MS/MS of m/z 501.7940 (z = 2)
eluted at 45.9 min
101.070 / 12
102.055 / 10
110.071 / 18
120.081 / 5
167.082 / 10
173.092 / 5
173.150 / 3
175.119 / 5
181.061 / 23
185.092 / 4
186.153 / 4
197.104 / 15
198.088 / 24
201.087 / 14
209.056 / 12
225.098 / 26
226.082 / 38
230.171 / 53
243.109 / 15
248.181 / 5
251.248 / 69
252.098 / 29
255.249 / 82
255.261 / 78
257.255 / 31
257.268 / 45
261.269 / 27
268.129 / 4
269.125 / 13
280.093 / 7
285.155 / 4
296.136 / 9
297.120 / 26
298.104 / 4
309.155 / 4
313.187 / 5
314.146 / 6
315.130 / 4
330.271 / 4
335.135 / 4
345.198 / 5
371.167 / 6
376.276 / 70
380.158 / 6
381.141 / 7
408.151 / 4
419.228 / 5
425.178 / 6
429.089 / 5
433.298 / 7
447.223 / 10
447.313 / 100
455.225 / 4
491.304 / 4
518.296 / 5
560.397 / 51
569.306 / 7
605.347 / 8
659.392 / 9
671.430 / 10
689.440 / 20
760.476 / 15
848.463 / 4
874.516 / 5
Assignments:
  101.07 a1
  102.06 imm E
  225.10 b2-H2O
  226.08 b2-NH3
  230.17 whole tag
  243.11 b2
  296.14 b3-H2O
  297.12 b3-NH3
  314.15 b3
  315.13 NAE internal
  376.28 y1
  425.18 b4-H2O
  447.31 y2
  560.40 y3
  671.43 y4-H2O
  689.44 y4
  760.48 y5
  874.52 y6
Putative peptide: QNAELAK[+229.1629] (0.99)
Formula: C40[13C]4H76N11[15N]O14; Intensity explained: 42%; Bond coverage: 6 of 6

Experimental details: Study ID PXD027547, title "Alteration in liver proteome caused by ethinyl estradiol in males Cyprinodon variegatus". Sample organism: Cyprinodon variegatus. The sample: run type: fraction series; material: liver; sex: male; TMT mix: 5 ethinyl estradiol 100 ng/L pools and 5 solvent control (DMSO) pools; time: 7 days exposure. Protease used: trypsin. MS/MS acquired on LTQ Orbitrap Elite.